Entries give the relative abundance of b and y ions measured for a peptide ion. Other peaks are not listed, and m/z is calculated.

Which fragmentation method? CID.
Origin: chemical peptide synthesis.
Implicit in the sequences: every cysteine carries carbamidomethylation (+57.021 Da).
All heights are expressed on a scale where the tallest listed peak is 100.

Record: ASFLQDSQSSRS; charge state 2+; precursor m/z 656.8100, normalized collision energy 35
262.151|13 <y2>;
306.145|1 <b3>;
349.183|28 <y3>;
419.229|6 <b4>;
436.215|83 <y4>;
447.699|21 <y8^2+>;
504.241|4 <y9^2+>;
547.287|41 <b5>;
564.274|96 <y5>;
577.775|12 <y10^2+>;
604.289|100 <b11^2+>;
621.291|21 <y11^2+>;
651.306|29 <y6>;
662.314|2 <b6>;
749.346|10 <b7>;
766.333|97 <y7>;
877.405|34 <b8>;
894.391|81 <y8>;
964.437|12 <b9>;
1051.469|5 <b10>

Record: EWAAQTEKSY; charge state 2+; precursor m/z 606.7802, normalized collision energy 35
182.081|17 <y1>;
269.113|45 <y2>;
316.129|2 <b2>;
378.182|2 <y6^2+>;
397.208|9 <y3>;
413.701|2 <y7^2+>;
449.219|2 <y8^2+>;
458.203|9 <b4>;
472.727|2 <b8^2+>;
516.243|100 <b9^2+>;
526.251|13 <y4>;
542.259|4 <y9^2+>;
586.262|2 <b5>;
627.298|16 <y5>;
687.310|3 <b6>;
755.357|36 <y6>;
816.352|2 <b7>;
826.394|6 <y7>;
897.431|7 <y8>;
944.447|23 <b8>;
1031.479|25 <b9>

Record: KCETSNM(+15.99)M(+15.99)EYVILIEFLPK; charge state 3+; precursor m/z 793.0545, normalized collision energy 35
244.166|18 <y2>;
260.115|1 <b4^2+>;
357.250|18 <y3>;
373.726|2 <y6^2+>;
418.175|4 <b3>;
430.268|2 <y7^2+>;
434.170|3 <b7^2+>;
486.810|6 <y8^2+>;
504.318|32 <y4>;
507.688|3 <b8^2+>;
519.223|5 <b4>;
536.344|3 <y9^2+>;
572.209|6 <b9^2+>;
606.255|4 <b5>;
617.876|14 <y10^2+>;
633.361|39 <y5>;
653.741|11 <b10^2+>;
682.397|5 <y11^2+>;
703.275|49 <b11^2+>;
720.298|7 <b6>;
746.445|82 <y6>;
755.915|8 <y12^2+>;
759.817|56 <b12^2+>;
816.359|44 <b13^2+>;
829.433|4 <y13^2+>;
859.529|49 <y7>;
867.333|5 <b7>;
872.901|42 <b14^2+>;
886.454|5 <y14^2+>;
929.970|12 <y15^2+>;
937.423|42 <b15^2+>;
972.613|48 <y8>;
980.494|7 <y16^2+>;
1010.957|64 <b16^2+>;
1045.015|5 <y17^2+>;
1067.499|100 <b17^2+>;
1071.681|19 <y9>;
1116.025|7 <b18^2+>;
1125.031|3 <y18^2+>;
1143.411|4 <b9>;
1234.745|5 <y10>;
1306.475|4 <b10>;
1363.787|1 <y11>;
1405.543|4 <b11>;
1518.627|2 <b12>

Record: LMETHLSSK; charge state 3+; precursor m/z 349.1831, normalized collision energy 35
147.113|2 <y1>;
217.634|25 <y4^2+>;
245.132|13 <b2>;
286.164|2 <y5^2+>;
306.644|2 <b5^2+>;
321.177|4 <y3>;
336.687|9 <y6^2+>;
374.174|3 <b3>;
401.209|77 <y7^2+>;
434.261|4 <y4>;
450.218|2 <b8^2+>;
466.729|100 <y8^2+>;
571.320|1 <y5>;
672.367|2 <y6>

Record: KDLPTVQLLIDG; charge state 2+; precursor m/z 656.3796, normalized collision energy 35
191.066|2 <y2>;
244.129|3 <b2>;
304.150|13 <y3>;
357.213|21 <b3>;
417.234|7 <y4>;
448.266|9 <b8^2+>;
454.266|2 <b4>;
504.808|49 <b9^2+>;
530.318|14 <y5>;
555.314|6 <b5>;
561.350|100 <b10^2+>;
618.864|67 <b11^2+>;
757.445|3 <y7>;
782.441|20 <b7>;
895.525|26 <b8>;
955.546|19 <y9>;
1008.609|55 <b9>;
1068.630|1 <y10>;
1121.693|20 <b10>

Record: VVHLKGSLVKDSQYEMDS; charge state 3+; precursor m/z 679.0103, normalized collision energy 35
221.077|3 <y2>;
352.117|3 <y3>;
467.298|2 <b9^2+>;
481.160|2 <y4>;
531.345|4 <b10^2+>;
577.382|3 <b5>;
588.859|4 <b11^2+>;
601.256|1 <y10^2+>;
632.375|3 <b12^2+>;
634.404|2 <b6>;
644.223|100 <y5>;
696.404|11 <b13^2+>;
777.936|18 <b14^2+>;
834.520|3 <b8>;
842.457|52 <b15^2+>;
850.414|2 <y15^2+>;
907.977|59 <b16^2+>;
918.943|6 <y16^2+>;
933.588|4 <b9>;
965.491|29 <b17^2+>

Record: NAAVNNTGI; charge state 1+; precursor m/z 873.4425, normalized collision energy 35
356.193|9 <b4>;
470.236|20 <b5>;
518.257|77 <y5>;
584.279|31 <b6>;
617.325|46 <y6>;
685.326|100 <b7>;
688.362|29 <y7>;
742.348|80 <b8>;
759.400|20 <y8>

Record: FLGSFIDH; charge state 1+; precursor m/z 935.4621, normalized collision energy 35
271.104|12 <y2>;
318.181|6 <b3>;
384.188|28 <y3>;
405.213|14 <b4>;
531.256|25 <y4>;
552.282|27 <b5>;
618.288|22 <y5>;
665.366|27 <b6>;
675.310|87 <y6>;
780.393|100 <b7>;
788.394|11 <y7>

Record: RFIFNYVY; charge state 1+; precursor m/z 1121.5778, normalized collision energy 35
417.261|4 <b3>;
564.329|13 <b4>;
678.372|15 <b5>;
841.436|34 <b6>;
940.504|100 <b7>

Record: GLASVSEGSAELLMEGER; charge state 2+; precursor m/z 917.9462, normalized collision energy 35
304.162|3 <y2>;
329.182|2 <b4>;
361.183|22 <y3>;
428.250|9 <b5>;
490.226|42 <y4>;
515.282|3 <b6>;
524.261|2 <y9^2+>;
567.777|4 <y10^2+>;
621.266|100 <y5>;
644.325|9 <b7>;
660.809|3 <y12^2+>;
701.346|8 <b8>;
704.325|4 <y13^2+>;
734.350|60 <y6>;
753.859|11 <y14^2+>;
788.378|16 <b9>;
797.375|13 <y15^2+>;
832.893|13 <y16^2+>;
847.434|41 <y7>;
859.416|10 <b10>;
889.435|5 <y17^2+>;
976.477|47 <y8>;
988.458|12 <b11>;
1047.514|35 <y9>;
1101.542|24 <b12>;
1134.546|22 <y10>;
1191.567|66 <y11>;
1214.626|25 <b13>;
1320.610|23 <y12>;
1345.667|13 <b14>;
1407.642|67 <y13>;
1474.709|10 <b15>;
1506.710|3 <y14>;
1531.731|3 <b16>;
1593.742|3 <y15>;
1660.773|10 <b17>

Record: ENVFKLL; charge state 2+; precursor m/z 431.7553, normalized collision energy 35
132.102|16 <y1>;
244.093|7 <b2>;
245.186|18 <y2>;
310.213|6 <y5^2+>;
343.161|20 <b3>;
366.208|3 <b6^2+>;
367.234|3 <y6^2+>;
373.281|100 <y3>;
490.230|2 <b4>;
520.349|84 <y4>;
618.325|2 <b5>;
619.418|19 <y5>;
731.409|8 <b6>